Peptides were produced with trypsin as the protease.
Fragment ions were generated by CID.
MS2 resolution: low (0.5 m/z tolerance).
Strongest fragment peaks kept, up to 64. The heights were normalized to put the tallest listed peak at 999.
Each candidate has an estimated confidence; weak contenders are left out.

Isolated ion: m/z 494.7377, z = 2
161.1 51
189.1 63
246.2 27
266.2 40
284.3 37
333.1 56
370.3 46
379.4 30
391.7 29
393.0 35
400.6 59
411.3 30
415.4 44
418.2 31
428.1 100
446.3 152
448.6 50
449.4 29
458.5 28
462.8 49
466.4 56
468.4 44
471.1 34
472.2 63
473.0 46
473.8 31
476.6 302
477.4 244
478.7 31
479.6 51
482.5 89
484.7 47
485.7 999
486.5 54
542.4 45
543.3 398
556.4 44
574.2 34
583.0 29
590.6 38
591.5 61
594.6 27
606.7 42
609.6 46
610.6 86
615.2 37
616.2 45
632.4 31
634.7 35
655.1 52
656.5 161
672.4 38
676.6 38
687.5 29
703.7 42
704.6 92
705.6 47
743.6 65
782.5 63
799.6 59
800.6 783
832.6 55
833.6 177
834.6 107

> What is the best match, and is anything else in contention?
GMGSLGAMEK(+8) [99%]

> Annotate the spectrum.
189.1	b(2)
246.2	b(3)
284.3	y(2)
333.1	b(4)
415.4	y(3)
428.1	b(5)-H2O
446.3	b(5)
468.4	y(4)-H2O
485.7	p-H2O^2
543.3	y(5)
556.4	b(7)-H2O
656.5	y(6)
782.5	y(8)-H2O
800.6	y(8)